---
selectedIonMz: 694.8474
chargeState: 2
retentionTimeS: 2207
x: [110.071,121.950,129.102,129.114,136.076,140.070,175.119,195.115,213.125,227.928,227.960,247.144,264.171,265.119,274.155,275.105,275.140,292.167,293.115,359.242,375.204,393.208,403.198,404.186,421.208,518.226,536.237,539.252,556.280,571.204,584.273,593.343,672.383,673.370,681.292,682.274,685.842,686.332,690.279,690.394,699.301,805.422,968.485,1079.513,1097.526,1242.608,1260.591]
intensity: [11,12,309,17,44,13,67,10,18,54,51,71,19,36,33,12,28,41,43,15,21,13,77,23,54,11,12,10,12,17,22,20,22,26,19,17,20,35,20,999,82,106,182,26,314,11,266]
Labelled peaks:
| m/z | ion |
|---|---|
| 175.119 | y1 +R |
| 359.242 | y3 +AI |
| 593.343 | y5 +SF |
| 690.394 | y6 +P |
| 805.422 | y7 +D |
| 968.485 | y8 +Y |
| 1097.526 | y9 +E |
| 1260.591 | y10 +Y |
| 292.167 | b2 +KY |
| 421.208 | b3 +E |
| 584.273 | b4 +Y |
| 699.301 | b5 +D |
| 672.383 | y6-H2O |
| 673.370 | y6-NH3 |
| 1079.513 | y9-H2O |
| 274.155 | b2-H2O |
| 275.140 | b2-NH3 |
| 403.198 | b3-H2O |
| 404.186 | b3-NH3 |
| 681.292 | b5-H2O |
| 682.274 | b5-NH3 |
| 264.171 | a2 |
| 556.280 | a4 |
| 685.842 | p-H2O(2+) |
| 686.332 | p-NH3(2+) |
| 265.119 | int. YE-CO |
| 275.105 | int. YE-H2O |
| 293.115 | int. YE |
| 571.204 | int. YEYD |
| 129.114 | imm(R) |
| 136.076 | imm(Y) |
Sequence: KYEYDPSFAIR [very strong]
Molecular formula: C65H93N15O19 | Monoisotopic mass: 1387.6772 Da | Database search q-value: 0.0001

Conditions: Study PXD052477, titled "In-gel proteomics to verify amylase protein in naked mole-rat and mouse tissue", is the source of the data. Species in the dataset: Mus musculus and Heterocephalus glaber. Sample conditions: extract: in-gel tryptic digest. Digestion was done with trypsin. The peptide ions were fragmented by HCD; the mass spectrometer was Orbitrap Exploris 480.